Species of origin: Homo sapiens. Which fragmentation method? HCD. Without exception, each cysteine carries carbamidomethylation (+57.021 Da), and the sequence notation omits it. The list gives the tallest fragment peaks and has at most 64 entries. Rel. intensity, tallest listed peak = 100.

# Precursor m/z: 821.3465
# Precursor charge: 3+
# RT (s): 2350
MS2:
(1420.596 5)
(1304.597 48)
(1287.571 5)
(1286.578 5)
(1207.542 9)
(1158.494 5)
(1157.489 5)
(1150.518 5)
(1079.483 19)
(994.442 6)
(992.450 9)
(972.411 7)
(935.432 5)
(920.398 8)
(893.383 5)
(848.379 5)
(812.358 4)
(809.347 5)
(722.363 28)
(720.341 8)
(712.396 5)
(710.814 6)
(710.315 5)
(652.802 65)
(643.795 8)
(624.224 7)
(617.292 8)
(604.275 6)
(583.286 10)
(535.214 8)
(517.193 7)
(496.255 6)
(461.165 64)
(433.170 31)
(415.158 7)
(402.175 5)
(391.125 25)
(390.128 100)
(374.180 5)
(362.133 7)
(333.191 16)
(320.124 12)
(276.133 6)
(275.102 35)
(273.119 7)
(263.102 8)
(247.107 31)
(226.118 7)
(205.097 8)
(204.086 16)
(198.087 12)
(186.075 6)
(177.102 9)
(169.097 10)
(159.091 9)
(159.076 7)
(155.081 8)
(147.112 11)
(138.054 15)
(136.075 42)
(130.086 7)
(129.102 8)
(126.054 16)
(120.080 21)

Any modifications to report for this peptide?
Yes. Reportable: cyclisation to pyroglutamate on the N-terminus.

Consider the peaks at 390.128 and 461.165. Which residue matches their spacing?
Observed 71.037, residue mass 71.037, matched to alanine (A).

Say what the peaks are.
147.112: y1
333.191: y2
496.255: y3
583.286: y4
720.341: y5
935.432: y7
992.450: y8
1079.483: y9
1150.518: y10
1207.542: y11
604.275: y11++
1304.597: y12
652.802: y12++
710.315: y13++
812.358: y15++
275.102: b2
390.128: b3
461.165: b4
624.224: b5
129.102: y1-H2O
130.086: y1-NH3
1286.578: y12-H2O
1287.571: y12-NH3
643.795: y12-H2O++
247.107: a2
362.133: a3
433.170: a4
155.081: internal PG
159.076: internal SA
177.102: internal GF-CO
205.097: internal GF
226.118: internal PGA
263.102: internal FD
273.119: internal GSQ
276.133: internal AGF
320.124: internal GFD
120.080: immonium F
136.075: immonium Y
159.091: immonium W
710.814: y13++ iso1

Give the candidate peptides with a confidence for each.
(pyro)-QYDAYGSAGFDPGASGSQHSYWK - 0.99

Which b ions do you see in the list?
b2, b3, b4 and b5.

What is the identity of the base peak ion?
m/z 390.128, ion b3, the first 3 residues (QYD), charge 1+.

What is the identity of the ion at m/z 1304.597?
At m/z 1304.597: y12, corresponding to the last 12 residues (PGASGSQHSYWK), charge 1+.